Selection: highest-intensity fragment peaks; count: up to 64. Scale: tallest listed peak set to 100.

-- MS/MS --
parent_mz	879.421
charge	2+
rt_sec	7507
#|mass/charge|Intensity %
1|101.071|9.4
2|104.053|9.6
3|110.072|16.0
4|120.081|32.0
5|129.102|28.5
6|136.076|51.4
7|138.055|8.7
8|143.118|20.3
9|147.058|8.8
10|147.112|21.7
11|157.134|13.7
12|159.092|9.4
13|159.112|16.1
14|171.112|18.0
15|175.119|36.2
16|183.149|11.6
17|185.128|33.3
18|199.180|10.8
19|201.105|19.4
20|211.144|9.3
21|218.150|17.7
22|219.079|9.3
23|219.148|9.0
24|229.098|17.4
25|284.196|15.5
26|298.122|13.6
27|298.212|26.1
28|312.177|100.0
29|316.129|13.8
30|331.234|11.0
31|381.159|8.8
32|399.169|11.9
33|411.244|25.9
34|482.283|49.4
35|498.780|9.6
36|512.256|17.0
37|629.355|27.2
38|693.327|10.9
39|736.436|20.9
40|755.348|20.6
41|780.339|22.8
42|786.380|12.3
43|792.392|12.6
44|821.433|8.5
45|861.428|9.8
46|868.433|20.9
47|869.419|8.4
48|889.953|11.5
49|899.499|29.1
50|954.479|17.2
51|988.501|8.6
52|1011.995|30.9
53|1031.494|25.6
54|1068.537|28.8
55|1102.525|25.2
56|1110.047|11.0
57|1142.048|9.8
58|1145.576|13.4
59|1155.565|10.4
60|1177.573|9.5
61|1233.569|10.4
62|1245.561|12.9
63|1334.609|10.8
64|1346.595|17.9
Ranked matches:
  SVPMSTYLVC[Trioxidation]FAVHR (90%)
Modified residues: trioxidation on C10; Calculated mass: 1756.8277 Da; Bond coverage: 8 of 14; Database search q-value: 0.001
Assigned peaks:
104.053 imm(M)
110.072 imm(H)
120.081 imm(F)
136.076 imm(Y)
159.112 a2
175.119 y1
312.177 y2
411.244 y3
482.283 y4
629.355 y5
693.327 internal PMSTYL
780.339 y6
786.380 y13^2
861.428 b8-18
1155.565 y9

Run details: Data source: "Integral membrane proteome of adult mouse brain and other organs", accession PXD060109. Organism(s): Mus musculus. The sample: genotype: wild type; material: intestine; extract: integral membrane fraction (carbonate-extracted); time: adult. Digestion enzyme: trypsin.